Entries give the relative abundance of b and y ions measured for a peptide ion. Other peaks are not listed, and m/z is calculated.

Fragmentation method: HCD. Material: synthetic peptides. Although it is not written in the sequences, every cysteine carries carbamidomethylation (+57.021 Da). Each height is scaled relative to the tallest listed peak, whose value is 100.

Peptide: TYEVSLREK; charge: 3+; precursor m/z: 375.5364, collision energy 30
1) mz 147.1128 intens 11 (y1)
2) mz 265.1183 intens 37 (b2)
3) mz 273.1739 intens 2 (y4++)
4) mz 276.1554 intens 2 (y2)
5) mz 316.6899 intens 15 (y5++)
6) mz 366.2242 intens 14 (y6++)
7) mz 394.1609 intens 1 (b3)
8) mz 430.7455 intens 9 (y7++)
9) mz 432.2565 intens 13 (y3)
10) mz 512.2771 intens 4 (y8++)
11) mz 545.3406 intens 15 (y4)
12) mz 632.3726 intens 100 (y5)
13) mz 731.4410 intens 40 (y6)
14) mz 860.4836 intens 11 (y7)

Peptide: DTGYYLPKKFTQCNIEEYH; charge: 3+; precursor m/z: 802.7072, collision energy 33
1) mz 156.0768 intens 100 (y1)
2) mz 217.0819 intens 14 (b2)
3) mz 274.1034 intens 14 (b3)
4) mz 319.1401 intens 30 (y2)
5) mz 437.1667 intens 18 (b4)
6) mz 448.1827 intens 9 (y3)
7) mz 482.6951 intens 1 (y7++)
8) mz 577.2253 intens 10 (y4)
9) mz 600.2300 intens 9 (b5)
10) mz 690.3093 intens 5 (y5)
11) mz 734.8299 intens 7 (y11++)
12) mz 798.8774 intens 3 (y12++)
13) mz 804.3522 intens 5 (y6)
14) mz 847.4037 intens 29 (y13++)
15) mz 858.9061 intens 1 (b14++)
16) mz 903.9458 intens 6 (y14++)
17) mz 964.3829 intens 5 (y7)
18) mz 985.4775 intens 5 (y15++)
19) mz 1067.0092 intens 1 (y16++)
20) mz 1092.4415 intens 1 (y8)
21) mz 1095.5199 intens 2 (y17++)
22) mz 1193.4891 intens 3 (y9)
23) mz 1340.5576 intens 3 (y10)
24) mz 1468.6526 intens 1 (y11)

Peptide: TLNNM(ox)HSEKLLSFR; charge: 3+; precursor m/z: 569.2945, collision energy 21
1) mz 175.1190 intens 4 (y1)
2) mz 215.1390 intens 19 (b2)
3) mz 382.2449 intens 2 (y6++)
4) mz 409.2194 intens 2 (y3)
5) mz 490.2822 intens 4 (y8++)
6) mz 522.3035 intens 6 (y4)
7) mz 558.8116 intens 4 (y9++)
8) mz 592.7900 intens 7 (b10++)
9) mz 632.3293 intens 2 (y10++)
10) mz 635.3875 intens 4 (y5)
11) mz 649.3321 intens 4 (b11++)
12) mz 689.3508 intens 12 (y11++)
13) mz 727.3192 intens 3 (b6)
14) mz 746.3723 intens 100 (y12++)
15) mz 802.9143 intens 2 (y13++)

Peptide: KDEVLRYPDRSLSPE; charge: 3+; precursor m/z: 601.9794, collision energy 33
1) mz 148.0604 intens 2 (y1)
2) mz 244.1292 intens 2 (b2)
3) mz 245.1132 intens 28 (y2)
4) mz 332.1452 intens 2 (y3)
5) mz 371.2163 intens 2 (b6++)
6) mz 373.1718 intens 1 (b3)
7) mz 450.7247 intens 1 (y8++)
8) mz 452.7480 intens 1 (b7++)
9) mz 472.2402 intens 1 (b4)
10) mz 558.7878 intens 1 (b9++)
11) mz 585.3243 intens 1 (b5)
12) mz 610.3069 intens 2 (y10++)
13) mz 636.8384 intens 1 (b10++)
14) mz 666.8489 intens 7 (y11++)
15) mz 680.3544 intens 1 (b11++)
16) mz 688.3624 intens 6 (y6)
17) mz 716.3832 intens 15 (y12++)
18) mz 736.8964 intens 1 (b12++)
19) mz 741.4254 intens 1 (b6)
20) mz 780.4125 intens 8 (b13++)
21) mz 780.9045 intens 39 (y13++)
22) mz 803.3893 intens 1 (y7)
23) mz 838.4179 intens 100 (y14++)
24) mz 900.4421 intens 3 (y8)
25) mz 1063.5055 intens 2 (y9)

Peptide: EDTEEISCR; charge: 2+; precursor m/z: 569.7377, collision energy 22
1) mz 175.1190 intens 5 (y1)
2) mz 245.0768 intens 13 (b2)
3) mz 332.6578 intens 1 (y5++)
4) mz 335.1496 intens 11 (y2)
5) mz 346.1245 intens 6 (b3)
6) mz 397.1791 intens 3 (y6++)
7) mz 422.1816 intens 100 (y3)
8) mz 447.7029 intens 17 (y7++)
9) mz 475.1671 intens 6 (b4)
10) mz 505.2164 intens 1 (y8++)
11) mz 535.2657 intens 56 (y4)
12) mz 604.2097 intens 10 (b5)
13) mz 664.3083 intens 49 (y5)
14) mz 717.2938 intens 6 (b6)
15) mz 793.3509 intens 17 (y6)
16) mz 804.3257 intens 1 (b7)
17) mz 894.3986 intens 17 (y7)
18) mz 1009.4255 intens 2 (y8)

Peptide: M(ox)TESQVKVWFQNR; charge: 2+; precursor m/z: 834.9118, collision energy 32
1) mz 175.1190 intens 25 (y1)
2) mz 249.0903 intens 33 (b2)
3) mz 289.1619 intens 16 (y2)
4) mz 378.1329 intens 19 (b3)
5) mz 417.2205 intens 15 (y3)
6) mz 564.2889 intens 39 (y4)
7) mz 646.3489 intens 25 (y10++)
8) mz 710.8702 intens 19 (y11++)
9) mz 750.3682 intens 90 (y5)
10) mz 761.3940 intens 17 (y12++)
11) mz 849.4366 intens 63 (y6)
12) mz 977.5316 intens 100 (y7)
13) mz 1076.6000 intens 46 (y8)
14) mz 1204.6586 intens 15 (y9)
15) mz 1291.6906 intens 23 (y10)
16) mz 1420.7332 intens 15 (y11)

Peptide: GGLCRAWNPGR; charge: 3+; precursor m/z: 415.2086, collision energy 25
1) mz 115.0502 intens 3 (b2)
2) mz 165.1002 intens 12 (y3++)
3) mz 175.1190 intens 5 (y1)
4) mz 222.1217 intens 1 (y4++)
5) mz 228.1343 intens 3 (b3)
6) mz 232.1404 intens 4 (y2)
7) mz 272.6367 intens 1 (b5++)
8) mz 308.1552 intens 1 (b6++)
9) mz 315.1613 intens 1 (y5++)
10) mz 329.1932 intens 64 (y3)
11) mz 388.1649 intens 1 (b4)
12) mz 401.1949 intens 7 (b7++)
13) mz 428.7305 intens 11 (y7++)
14) mz 443.2361 intens 25 (y4)
15) mz 458.2163 intens 5 (b8++)
16) mz 508.7458 intens 100 (y8++)
17) mz 535.2534 intens 1 (b10++)
18) mz 544.2661 intens 3 (b5)
19) mz 565.2878 intens 29 (y9++)
20) mz 593.7985 intens 2 (y10++)
21) mz 615.3032 intens 7 (b6)
22) mz 629.3154 intens 5 (y5)
23) mz 700.3525 intens 2 (y6)
24) mz 801.3824 intens 6 (b7)
25) mz 915.4254 intens 4 (b8)

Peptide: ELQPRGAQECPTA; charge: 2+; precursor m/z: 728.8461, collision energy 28
1) mz 191.1026 intens 10 (y2)
2) mz 243.1339 intens 5 (b2)
3) mz 288.1554 intens 100 (y3)
4) mz 371.1925 intens 7 (b3)
5) mz 440.7354 intens 1 (b8++)
6) mz 448.1860 intens 16 (y4)
7) mz 468.2453 intens 1 (b4)
8) mz 505.2567 intens 2 (b9++)
9) mz 543.7535 intens 2 (y10++)
10) mz 577.2286 intens 1 (y5)
11) mz 585.2720 intens 4 (b10++)
12) mz 607.7828 intens 1 (y11++)
13) mz 624.3464 intens 2 (b5)
14) mz 633.7984 intens 1 (b11++)
15) mz 681.3679 intens 1 (b6)
16) mz 684.3223 intens 2 (b12++)
17) mz 705.2872 intens 1 (y6)
18) mz 752.4050 intens 4 (b7)
19) mz 880.4636 intens 8 (b8)
20) mz 989.4469 intens 1 (y9)
21) mz 1009.5061 intens 24 (b9)
22) mz 1086.4996 intens 23 (y10)
23) mz 1169.5367 intens 54 (b10)
24) mz 1214.5582 intens 3 (y11)

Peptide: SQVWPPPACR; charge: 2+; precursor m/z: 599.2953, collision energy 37
1) mz 175.1190 intens 15 (y1)
2) mz 216.0979 intens 96 (b2)
3) mz 300.6497 intens 14 (y5++)
4) mz 315.1663 intens 29 (b3)
5) mz 349.1761 intens 13 (y6++)
6) mz 501.2456 intens 7 (b4)
7) mz 503.2395 intens 15 (y4)
8) mz 600.2922 intens 27 (y5)
9) mz 697.3450 intens 100 (y6)
10) mz 883.4243 intens 24 (y7)
11) mz 982.4927 intens 7 (y8)

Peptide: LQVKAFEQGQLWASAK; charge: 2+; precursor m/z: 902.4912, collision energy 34
1) mz 147.1128 intens 12 (y1)
2) mz 218.1499 intens 11 (y2)
3) mz 242.1499 intens 100 (b2)
4) mz 305.1819 intens 24 (y3)
5) mz 341.2183 intens 16 (b3)
6) mz 376.2191 intens 25 (y4)
7) mz 469.3133 intens 2 (b4)
8) mz 472.7636 intens 1 (b8++)
9) mz 501.2744 intens 2 (b9++)
10) mz 540.3504 intens 15 (b5)
11) mz 562.2984 intens 28 (y5)
12) mz 565.3036 intens 3 (b10++)
13) mz 621.8457 intens 1 (b11++)
14) mz 675.3824 intens 13 (y6)
15) mz 687.4188 intens 4 (b6)
16) mz 714.8853 intens 2 (b12++)
17) mz 732.3857 intens 12 (y13++)
18) mz 750.4039 intens 1 (b13++)
19) mz 781.9199 intens 3 (y14++)
20) mz 803.4410 intens 3 (y7)
21) mz 816.4614 intens 4 (b7)
22) mz 860.4625 intens 15 (y8)
23) mz 944.5200 intens 2 (b8)
24) mz 988.5211 intens 8 (y9)
25) mz 1001.5414 intens 4 (b9)
26) mz 1117.5636 intens 11 (y10)
27) mz 1129.6000 intens 5 (b10)
28) mz 1242.6841 intens 4 (b11)
29) mz 1264.6321 intens 18 (y11)
30) mz 1335.6692 intens 21 (y12)
31) mz 1463.7642 intens 9 (y13)
32) mz 1562.8325 intens 5 (y14)

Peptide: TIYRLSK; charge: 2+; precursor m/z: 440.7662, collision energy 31
1) mz 147.1128 intens 8 (y1)
2) mz 215.1390 intens 14 (b2)
3) mz 234.1448 intens 4 (y2)
4) mz 267.6554 intens 1 (b4++)
5) mz 333.7003 intens 2 (y5++)
6) mz 347.2289 intens 2 (y3)
7) mz 367.7134 intens 1 (b6++)
8) mz 378.2024 intens 1 (b3)
9) mz 390.2423 intens 12 (y6++)
10) mz 503.3300 intens 5 (y4)
11) mz 534.3035 intens 5 (b4)
12) mz 647.3875 intens 3 (b5)
13) mz 666.3933 intens 100 (y5)
14) mz 734.4196 intens 8 (b6)
15) mz 779.4774 intens 7 (y6)

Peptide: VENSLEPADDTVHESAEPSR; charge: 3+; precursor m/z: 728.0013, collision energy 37
1) mz 175.1190 intens 18 (y1)
2) mz 229.1183 intens 56 (b2)
3) mz 343.1612 intens 14 (b3)
4) mz 359.2037 intens 66 (y3)
5) mz 430.1932 intens 9 (b4)
6) mz 456.7121 intens 29 (y8++)
7) mz 488.2463 intens 12 (y4)
8) mz 506.2463 intens 4 (y9++)
9) mz 543.2773 intens 2 (b5)
10) mz 556.7702 intens 8 (y10++)
11) mz 559.2834 intens 12 (y5)
12) mz 614.2836 intens 10 (y11++)
13) mz 646.3155 intens 57 (y6)
14) mz 671.7971 intens 14 (y12++)
15) mz 707.3157 intens 16 (y13++)
16) mz 755.8420 intens 86 (y14++)
17) mz 775.3581 intens 55 (y7)
18) mz 812.3603 intens 3 (b15++)
19) mz 820.3633 intens 6 (y15++)
20) mz 912.4001 intens 100 (b17++)
21) mz 912.4170 intens 100 (y8)
22) mz 1011.4854 intens 20 (y9)
23) mz 1112.5331 intens 15 (y10)
24) mz 1227.5601 intens 14 (y11)
25) mz 1342.5869 intens 11 (y12)
26) mz 1413.6240 intens 10 (y13)
27) mz 1510.6769 intens 26 (y14)

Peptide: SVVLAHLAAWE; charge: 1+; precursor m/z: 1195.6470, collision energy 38
1) mz 187.1077 intens 55 (b2)
2) mz 286.1761 intens 100 (b3)
3) mz 334.1397 intens 5 (y2)
4) mz 399.2602 intens 44 (b4)
5) mz 470.2973 intens 35 (b5)
6) mz 607.3562 intens 56 (b6)
7) mz 720.4403 intens 27 (b7)
8) mz 726.3569 intens 3 (y6)
9) mz 791.4774 intens 10 (b8)
10) mz 862.5145 intens 4 (b9)

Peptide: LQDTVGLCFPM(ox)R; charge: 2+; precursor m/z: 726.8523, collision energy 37
1) mz 175.1190 intens 31 (y1)
2) mz 242.1499 intens 100 (b2)
3) mz 357.1768 intens 42 (b3)
4) mz 419.2071 intens 33 (y3)
5) mz 458.2245 intens 12 (b4)
6) mz 566.2755 intens 20 (y4)
7) mz 726.3062 intens 29 (y5)
8) mz 839.3903 intens 12 (y6)
9) mz 896.4117 intens 67 (y7)
10) mz 995.4801 intens 16 (y8)
11) mz 1096.5278 intens 11 (y9)
12) mz 1211.5547 intens 20 (y10)